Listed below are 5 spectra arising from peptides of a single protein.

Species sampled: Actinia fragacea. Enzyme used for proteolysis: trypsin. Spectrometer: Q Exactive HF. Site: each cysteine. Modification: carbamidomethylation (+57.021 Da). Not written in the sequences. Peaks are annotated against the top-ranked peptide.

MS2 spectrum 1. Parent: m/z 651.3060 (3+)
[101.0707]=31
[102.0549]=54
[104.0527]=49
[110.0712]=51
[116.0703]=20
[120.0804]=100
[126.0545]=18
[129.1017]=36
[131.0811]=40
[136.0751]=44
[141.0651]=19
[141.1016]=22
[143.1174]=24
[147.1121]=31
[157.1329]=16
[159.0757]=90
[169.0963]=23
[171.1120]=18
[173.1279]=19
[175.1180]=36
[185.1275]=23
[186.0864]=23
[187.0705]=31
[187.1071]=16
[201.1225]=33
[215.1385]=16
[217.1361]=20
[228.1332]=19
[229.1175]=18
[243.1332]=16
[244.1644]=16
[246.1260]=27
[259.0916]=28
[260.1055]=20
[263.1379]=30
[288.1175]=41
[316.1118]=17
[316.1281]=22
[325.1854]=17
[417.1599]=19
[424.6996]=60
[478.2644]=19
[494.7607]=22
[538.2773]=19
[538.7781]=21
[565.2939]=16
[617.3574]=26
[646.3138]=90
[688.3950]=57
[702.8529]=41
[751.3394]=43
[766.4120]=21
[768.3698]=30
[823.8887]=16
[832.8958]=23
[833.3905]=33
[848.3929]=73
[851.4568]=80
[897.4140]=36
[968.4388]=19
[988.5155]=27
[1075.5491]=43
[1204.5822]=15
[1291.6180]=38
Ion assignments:
175.1180  y1
617.3574  y5
688.3950  y6
851.4568  y7
988.5155  y8
494.7607  y8++
1075.5491  y9
538.2773  y9++
1204.5822  y10
1291.6180  y11
646.3138  y11++
702.8529  y12++
768.3698  y13++
832.8958  y14++
897.4140  y15++
159.0757  b2
288.1175  b3
417.1599  b4
823.8887  y14-H2O++
141.0651  b2-H2O
131.0811  a2
173.1279  IS-CO internal
187.0705  GE internal
201.1225  IS internal
215.1385  EL-CO internal
243.1332  EL internal
259.0916  EE internal
316.1118  GEE internal
102.0549  E immonium
104.0527  M immonium
110.0712  H immonium
136.0751  Y immonium
538.7781  y9++ M+1
833.3905  y14++ M+1
Possible sequences:
- TGEEMISESHYASELIR (confident, 99%)

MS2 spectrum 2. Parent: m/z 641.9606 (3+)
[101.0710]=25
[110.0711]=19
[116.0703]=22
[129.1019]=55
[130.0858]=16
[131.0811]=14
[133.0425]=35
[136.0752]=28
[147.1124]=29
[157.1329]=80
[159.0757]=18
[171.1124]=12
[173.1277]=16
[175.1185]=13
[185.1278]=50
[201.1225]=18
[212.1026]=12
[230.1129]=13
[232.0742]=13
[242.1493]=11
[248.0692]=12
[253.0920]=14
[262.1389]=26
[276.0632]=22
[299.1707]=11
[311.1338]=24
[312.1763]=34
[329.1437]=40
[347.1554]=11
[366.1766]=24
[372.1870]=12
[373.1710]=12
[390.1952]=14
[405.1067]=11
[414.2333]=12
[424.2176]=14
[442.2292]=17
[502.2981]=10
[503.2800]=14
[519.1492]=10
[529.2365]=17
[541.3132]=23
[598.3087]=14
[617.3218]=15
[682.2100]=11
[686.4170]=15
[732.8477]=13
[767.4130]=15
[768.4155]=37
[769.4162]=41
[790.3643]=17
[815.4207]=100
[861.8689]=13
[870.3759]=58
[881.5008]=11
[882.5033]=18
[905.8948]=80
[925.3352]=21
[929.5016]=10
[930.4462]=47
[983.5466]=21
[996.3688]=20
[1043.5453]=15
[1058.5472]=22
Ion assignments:
147.1124  y1
262.1389  y2
390.1952  y3
503.2800  y4
617.3218  y5
815.4207  y7
930.4462  y8
1058.5472  y9
732.8477  y12++
790.3643  y13++
870.3759  y14++
905.8948  y15++
185.1278  b2
129.1019  y1-H2O
130.0858  y1-NH3
372.1870  y3-H2O
373.1710  y3-NH3
861.8689  y14-NH3++
157.1329  a2
232.0742  AC internal
242.1493  LQ internal
248.0692  CD-CO internal
276.0632  CD internal
405.1067  CDE internal
442.2292  KDPT internal
519.1492  CDEN internal
101.0710  Q immonium
133.0425  C(cam) immonium
136.0752  Y immonium
Possible sequences:
- IACDENYKDPTNLQDK (confident, 99%)

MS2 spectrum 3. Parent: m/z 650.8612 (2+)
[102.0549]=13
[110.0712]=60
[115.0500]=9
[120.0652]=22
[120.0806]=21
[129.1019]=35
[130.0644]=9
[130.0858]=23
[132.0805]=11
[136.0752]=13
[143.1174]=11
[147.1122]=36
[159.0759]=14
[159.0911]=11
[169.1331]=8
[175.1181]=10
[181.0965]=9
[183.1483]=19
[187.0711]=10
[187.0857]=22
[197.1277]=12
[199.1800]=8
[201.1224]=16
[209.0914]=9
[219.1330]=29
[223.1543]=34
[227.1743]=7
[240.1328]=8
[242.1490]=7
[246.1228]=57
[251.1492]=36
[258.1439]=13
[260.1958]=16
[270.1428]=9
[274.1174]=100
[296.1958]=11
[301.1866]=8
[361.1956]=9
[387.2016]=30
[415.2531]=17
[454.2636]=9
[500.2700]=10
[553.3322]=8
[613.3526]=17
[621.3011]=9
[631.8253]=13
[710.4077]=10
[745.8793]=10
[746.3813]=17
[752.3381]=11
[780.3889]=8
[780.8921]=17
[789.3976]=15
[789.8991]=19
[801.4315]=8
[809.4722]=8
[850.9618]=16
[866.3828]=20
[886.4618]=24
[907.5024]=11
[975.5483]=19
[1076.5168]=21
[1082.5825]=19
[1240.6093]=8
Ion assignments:
120.0652  y1
219.1330  y2
415.2531  y4
801.4315  y7
274.1174  b2
387.2016  b3
886.4618  b7
1082.5825  b9
102.0549  y1-H2O
201.1224  y2-H2O
246.1228  a2
296.1958  PVV internal
454.2636  KEPV internal
500.2700  LEKE internal
159.0911  W immonium
Possible sequences:
- SWLLEKEPVVT (confident, 99%)

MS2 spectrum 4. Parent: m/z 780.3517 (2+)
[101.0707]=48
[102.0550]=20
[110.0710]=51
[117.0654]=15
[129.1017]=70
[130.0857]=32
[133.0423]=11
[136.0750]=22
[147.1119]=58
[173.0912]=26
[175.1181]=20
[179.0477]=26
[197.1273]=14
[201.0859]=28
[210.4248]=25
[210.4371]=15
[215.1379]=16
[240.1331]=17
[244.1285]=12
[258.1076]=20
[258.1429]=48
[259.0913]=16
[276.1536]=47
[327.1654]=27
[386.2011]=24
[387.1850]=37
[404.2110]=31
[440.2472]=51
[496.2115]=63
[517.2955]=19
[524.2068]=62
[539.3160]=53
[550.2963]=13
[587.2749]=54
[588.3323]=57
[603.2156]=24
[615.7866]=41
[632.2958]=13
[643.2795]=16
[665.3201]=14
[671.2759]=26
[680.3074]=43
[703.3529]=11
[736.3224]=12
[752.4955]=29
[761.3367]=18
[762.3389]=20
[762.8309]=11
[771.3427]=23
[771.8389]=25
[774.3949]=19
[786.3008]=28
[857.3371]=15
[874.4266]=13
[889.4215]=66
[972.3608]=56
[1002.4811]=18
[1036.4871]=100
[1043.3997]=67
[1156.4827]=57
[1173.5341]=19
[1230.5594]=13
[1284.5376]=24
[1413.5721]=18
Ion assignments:
147.1119  y1
276.1536  y2
404.2110  y3
517.2955  y4
588.3323  y5
703.3529  y6
774.3949  y7
889.4215  y8
1036.4871  y9
587.2749  y10++
1230.5594  y11
615.7866  y11++
680.3074  y12++
201.0859  b2
524.2068  b5
671.2759  b6
786.3008  b7
857.3371  b8
972.3608  b9
1043.3997  b10
1156.4827  b11
1284.5376  b12
1413.5721  b13
129.1017  y1-H2O
130.0857  y1-NH3
258.1429  y2-H2O
386.2011  y3-H2O
387.1850  y3-NH3
736.3224  y13-NH3++
173.0912  a2
496.2115  a5
643.2795  a6
771.3427  prec-H2O++
771.8389  prec-NH3++
258.1076  QE internal
259.0913  EE internal
101.0707  Q immonium
102.0550  E immonium
110.0710  H immonium
Possible sequences:
- AEEGHFDADALQEK (confident, 99%)

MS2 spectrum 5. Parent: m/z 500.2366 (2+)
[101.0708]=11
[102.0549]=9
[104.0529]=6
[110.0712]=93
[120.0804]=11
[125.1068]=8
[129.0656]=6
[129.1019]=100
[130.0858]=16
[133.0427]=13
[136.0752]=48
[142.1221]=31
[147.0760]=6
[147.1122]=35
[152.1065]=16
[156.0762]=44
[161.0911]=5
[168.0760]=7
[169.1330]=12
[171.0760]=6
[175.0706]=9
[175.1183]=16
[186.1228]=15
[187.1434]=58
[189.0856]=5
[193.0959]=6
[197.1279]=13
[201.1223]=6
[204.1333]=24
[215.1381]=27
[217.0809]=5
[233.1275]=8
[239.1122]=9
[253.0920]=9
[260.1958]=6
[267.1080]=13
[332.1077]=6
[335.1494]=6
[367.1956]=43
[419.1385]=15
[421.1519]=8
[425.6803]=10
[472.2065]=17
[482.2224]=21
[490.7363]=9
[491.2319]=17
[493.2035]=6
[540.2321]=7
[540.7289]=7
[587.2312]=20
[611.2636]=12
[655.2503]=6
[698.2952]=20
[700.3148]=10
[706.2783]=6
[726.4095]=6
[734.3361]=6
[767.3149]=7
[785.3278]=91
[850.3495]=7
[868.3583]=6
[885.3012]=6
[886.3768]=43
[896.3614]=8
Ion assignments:
147.1122  y1
204.1333  y2
367.1956  y3
482.2224  y4
611.2636  y5
698.2952  y6
785.3278  y7
886.3768  y8
215.1381  b2
129.1019  y1-H2O
130.0858  y1-NH3
186.1228  y2-H2O
767.3149  y7-H2O
868.3583  y8-H2O
197.1279  b2-H2O
187.1434  a2
491.2319  prec-H2O++
147.0760  SS-CO internal
161.0911  TS-CO internal
171.0760  TS-H2O internal
175.0706  SS internal
189.0856  TS internal
217.0809  SE internal
332.1077  SED internal
419.1385  SSED internal
102.0549  E immonium
136.0752  Y immonium
Possible sequences:
- LTSSEDYGK (confident, 99%)

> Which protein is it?
Spectrin alpha chain, non-erythrocytic 1-like (LOC116308157, A0A6P8J9G7, Actinia tenebrosa).